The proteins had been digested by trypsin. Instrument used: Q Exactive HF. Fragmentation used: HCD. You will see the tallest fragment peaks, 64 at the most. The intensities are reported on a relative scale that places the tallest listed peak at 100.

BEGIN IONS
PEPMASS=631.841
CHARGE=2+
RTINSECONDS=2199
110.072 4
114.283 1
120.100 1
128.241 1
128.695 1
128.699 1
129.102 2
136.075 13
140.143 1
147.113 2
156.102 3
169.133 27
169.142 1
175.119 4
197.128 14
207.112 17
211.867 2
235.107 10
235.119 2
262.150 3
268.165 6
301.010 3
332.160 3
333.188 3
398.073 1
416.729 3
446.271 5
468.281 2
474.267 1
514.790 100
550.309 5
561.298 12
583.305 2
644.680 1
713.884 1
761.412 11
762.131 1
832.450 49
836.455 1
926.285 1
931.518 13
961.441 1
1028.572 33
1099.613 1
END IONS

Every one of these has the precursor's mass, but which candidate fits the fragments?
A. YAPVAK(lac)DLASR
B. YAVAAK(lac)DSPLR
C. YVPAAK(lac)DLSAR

It's A: YAPVAK(lac)DLASR.

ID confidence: 90%
Peak annotations: 136.075 [Imm-Y]; 169.133 [int. PV-CO]; 175.119 [y1]; 197.128 [int. PV]; 207.112 [a2]; 235.107 [b2]; 262.150 [y2]; 268.165 [int. APV]; 332.160 [b3]; 333.188 [y3]; 416.729 [y7 2+]; 446.271 [y4]; 468.281 [int. PVAK(lac)]; 514.790 [y9 2+]; 550.309 [y10 2+]; 561.298 [y5]; 583.305 [int. PVAK(lac)D]; 761.412 [y6]; 832.450 [y7]; 931.518 [y8]; 1028.572 [y9]; 1099.613 [y10]